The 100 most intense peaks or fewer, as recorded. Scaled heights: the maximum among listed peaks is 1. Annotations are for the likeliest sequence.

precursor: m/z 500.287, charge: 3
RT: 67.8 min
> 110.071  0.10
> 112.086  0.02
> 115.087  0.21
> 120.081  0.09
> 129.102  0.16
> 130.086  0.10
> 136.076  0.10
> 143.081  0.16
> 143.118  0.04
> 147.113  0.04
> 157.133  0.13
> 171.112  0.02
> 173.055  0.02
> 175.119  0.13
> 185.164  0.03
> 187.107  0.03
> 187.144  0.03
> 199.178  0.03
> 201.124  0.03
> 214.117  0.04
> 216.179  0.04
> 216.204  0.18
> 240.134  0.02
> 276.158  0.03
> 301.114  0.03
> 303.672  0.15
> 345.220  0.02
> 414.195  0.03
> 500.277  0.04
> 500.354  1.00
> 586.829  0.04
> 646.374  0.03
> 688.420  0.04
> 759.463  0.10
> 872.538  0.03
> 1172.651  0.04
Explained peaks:
ion	m/z
y1+ +K	147.113
y2+ +E	276.158
y5+ +EKL	646.374
y6+ +I	759.463
y7+ +L	872.538
y10+ +GDQ	1172.651
y10++	586.829
b2+ +AA	143.081
b3+ +A	214.117
y1-H2O+	129.102
y1-NH3+	130.086
a2+	115.087
internal GDQ	301.114
internal IGDQ	414.195
Peptide call: AAAIGDQLIEKLEK
Match probability: 99%
Modifications: none | Formula: C66H115N17O22 | Explained intensity: 31% | Backbone bonds with an ion: 8 of 13 | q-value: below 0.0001 | From protein: DUF59 domain-containing protein (IGS65_007440, A0AAX1K4Y2) | Species: Streptococcus mutans

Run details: Taxonomy: Streptococcus mutans serotype C. Sample conditions: material: cytoplasmic membrane; medium: Terleckyj defined medium; genotype: wild type. Enzyme used for proteolysis: trypsin. Recorded on Q Exactive HF.